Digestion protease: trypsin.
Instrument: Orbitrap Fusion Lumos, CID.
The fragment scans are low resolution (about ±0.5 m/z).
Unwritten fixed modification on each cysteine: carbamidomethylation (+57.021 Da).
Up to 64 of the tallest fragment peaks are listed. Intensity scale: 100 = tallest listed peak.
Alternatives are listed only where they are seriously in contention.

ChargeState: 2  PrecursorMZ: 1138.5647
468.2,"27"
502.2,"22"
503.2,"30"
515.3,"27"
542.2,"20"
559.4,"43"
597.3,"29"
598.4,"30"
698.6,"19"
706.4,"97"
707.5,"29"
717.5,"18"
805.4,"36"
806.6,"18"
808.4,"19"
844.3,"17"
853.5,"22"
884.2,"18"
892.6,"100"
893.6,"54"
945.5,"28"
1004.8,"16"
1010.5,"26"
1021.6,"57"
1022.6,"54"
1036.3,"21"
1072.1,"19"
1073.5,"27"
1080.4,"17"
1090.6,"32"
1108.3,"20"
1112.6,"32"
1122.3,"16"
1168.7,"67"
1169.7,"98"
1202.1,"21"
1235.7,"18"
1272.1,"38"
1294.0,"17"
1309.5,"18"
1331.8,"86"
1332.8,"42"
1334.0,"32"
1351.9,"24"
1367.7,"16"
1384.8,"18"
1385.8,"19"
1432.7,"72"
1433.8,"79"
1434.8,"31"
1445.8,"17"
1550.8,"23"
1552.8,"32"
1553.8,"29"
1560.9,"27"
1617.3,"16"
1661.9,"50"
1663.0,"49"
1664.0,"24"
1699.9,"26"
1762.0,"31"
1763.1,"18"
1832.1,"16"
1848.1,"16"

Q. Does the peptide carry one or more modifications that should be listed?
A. Negative.

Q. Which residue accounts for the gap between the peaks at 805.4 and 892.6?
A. The residue mass of serine (S) is 87.0, which matches the gap of 87.2.

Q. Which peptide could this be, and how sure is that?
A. ALDESVTQTYFESVFGNLQK 0.99

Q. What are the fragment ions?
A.
502.2  y4
559.4  y5
597.3  b6-H2O
706.4  y6
707.5  y6 iso1
805.4  y7
806.6  y7 iso1
844.3  b8
892.6  y8
893.6  y8 iso1
945.5  b9
1021.6  y9
1090.6  b10-H2O
1168.7  y10
1331.8  y11
1332.8  y11 iso1
1367.7  b12-NH3
1384.8  b12
1385.8  b12 iso1
1432.7  y12
1433.8  y12 iso1
1552.8  b14-H2O
1560.9  y13
1661.9  y14
1663.0  y14 iso1
1699.9  b15-H2O
1848.1  y16

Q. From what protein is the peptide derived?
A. Membrane protein (H641_01478, U1FG04), residues 160 to 179.

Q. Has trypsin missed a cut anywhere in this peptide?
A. No.

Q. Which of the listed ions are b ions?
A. b8, b9 and b12.

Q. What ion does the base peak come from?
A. Ion: y8. m/z: 892.6. Corresponds to the last 8 residues (SVFGNLQK), charge 1+.